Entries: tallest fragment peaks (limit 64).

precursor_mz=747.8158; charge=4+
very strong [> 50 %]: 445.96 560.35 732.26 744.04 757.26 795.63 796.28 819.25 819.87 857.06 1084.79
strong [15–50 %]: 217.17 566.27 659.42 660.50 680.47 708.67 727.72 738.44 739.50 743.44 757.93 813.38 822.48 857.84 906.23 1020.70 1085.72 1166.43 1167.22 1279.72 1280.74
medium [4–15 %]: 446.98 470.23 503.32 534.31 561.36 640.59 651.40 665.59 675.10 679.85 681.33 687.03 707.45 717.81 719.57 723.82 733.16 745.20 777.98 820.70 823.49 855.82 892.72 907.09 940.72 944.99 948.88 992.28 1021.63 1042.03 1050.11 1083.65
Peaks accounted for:
m/z 445.96: y7++
m/z 503.32: y8++
m/z 1020.70: y17++
m/z 757.26: y20+++
m/z 795.63: y21+++
m/z 819.25: y22+++
m/z 857.06: y23+++
m/z 534.31: b5+
m/z 727.72: b15++
m/z 1050.11: b20++
m/z 992.28: y16++ or b19++
m/z 743.44: precursor-H2O++++
Peptide call: GTDM[+15.9949]LADGGDGGEFDREDEDPEYKPTR 85%
Modifications: oxidation on M4
Molecular formula: C122H182N34O52S
Calculated mass: 2987.2363 Da
Error: -0.7 ppm
Matched intensity: 29%
Bond coverage: 8 of 26
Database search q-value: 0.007
Protein match: Chromodomain-helicase-DNA-binding protein 7 (CHD7, Q9P2D1)
Residues: 1835-1861
Order not shown by the fragments: G1-M4, G8-D10, G11-D15, R16-E19, P21-R27

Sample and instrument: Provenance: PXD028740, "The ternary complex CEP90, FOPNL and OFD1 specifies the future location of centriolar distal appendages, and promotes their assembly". The sample is from Homo sapiens. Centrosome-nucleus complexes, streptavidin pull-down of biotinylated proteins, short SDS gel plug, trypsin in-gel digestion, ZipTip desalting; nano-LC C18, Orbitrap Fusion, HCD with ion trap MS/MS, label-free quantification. Recorded for this sample: strain: HEK293 Flp-In T-REx; material: centrosome-nucleus complexes; extract: streptavidin pull-down (BioID). Proteins were subjected to digestion with trypsin. Acquisition details: instrument Orbitrap Fusion, fragmentation CID. MS2 resolution: low (0.5 m/z tolerance).